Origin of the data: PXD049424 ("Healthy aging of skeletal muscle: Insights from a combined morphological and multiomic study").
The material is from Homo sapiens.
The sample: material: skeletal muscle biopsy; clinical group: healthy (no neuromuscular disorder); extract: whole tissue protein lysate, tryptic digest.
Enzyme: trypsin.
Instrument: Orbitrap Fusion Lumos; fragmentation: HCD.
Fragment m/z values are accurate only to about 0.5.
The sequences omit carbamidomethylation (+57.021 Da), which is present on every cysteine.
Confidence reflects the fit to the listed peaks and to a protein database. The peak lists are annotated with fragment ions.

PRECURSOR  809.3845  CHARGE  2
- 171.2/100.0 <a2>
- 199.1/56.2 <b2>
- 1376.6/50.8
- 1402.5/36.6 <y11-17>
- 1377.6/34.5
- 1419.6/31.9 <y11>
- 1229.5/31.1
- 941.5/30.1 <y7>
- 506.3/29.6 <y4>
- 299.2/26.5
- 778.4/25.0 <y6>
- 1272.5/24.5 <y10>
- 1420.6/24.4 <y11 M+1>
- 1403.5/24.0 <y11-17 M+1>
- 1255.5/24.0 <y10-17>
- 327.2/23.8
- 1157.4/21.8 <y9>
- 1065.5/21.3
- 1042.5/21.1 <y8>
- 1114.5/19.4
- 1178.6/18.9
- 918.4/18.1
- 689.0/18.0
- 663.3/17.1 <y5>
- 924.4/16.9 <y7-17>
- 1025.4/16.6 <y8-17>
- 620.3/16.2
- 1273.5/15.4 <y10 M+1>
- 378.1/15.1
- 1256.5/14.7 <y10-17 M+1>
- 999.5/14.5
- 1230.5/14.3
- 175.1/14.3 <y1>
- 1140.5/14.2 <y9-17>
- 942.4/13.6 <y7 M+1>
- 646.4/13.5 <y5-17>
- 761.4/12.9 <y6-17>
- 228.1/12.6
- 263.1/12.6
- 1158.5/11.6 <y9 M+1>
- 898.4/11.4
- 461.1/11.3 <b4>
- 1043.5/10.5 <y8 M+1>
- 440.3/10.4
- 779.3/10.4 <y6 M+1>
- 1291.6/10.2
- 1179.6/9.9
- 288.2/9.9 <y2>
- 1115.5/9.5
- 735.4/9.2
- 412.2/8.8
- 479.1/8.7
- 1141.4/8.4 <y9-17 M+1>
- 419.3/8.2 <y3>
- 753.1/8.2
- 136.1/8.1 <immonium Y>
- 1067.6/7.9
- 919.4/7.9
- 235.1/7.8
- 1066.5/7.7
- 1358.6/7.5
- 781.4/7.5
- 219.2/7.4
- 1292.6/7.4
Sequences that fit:
  VVFDDTYDR[Deamidated]SMLR (confidence 90%)
PTMs: citrullination on R9
Elemental formula: C70H108N18O24S
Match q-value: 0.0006
Source protein: Carbonic anhydrase 3 (CA3, P07451)
Residues: 68-80
Organism: Homo sapiens
Precursor neutral mass: 1616.754 Da
Residues the ladder does not order: none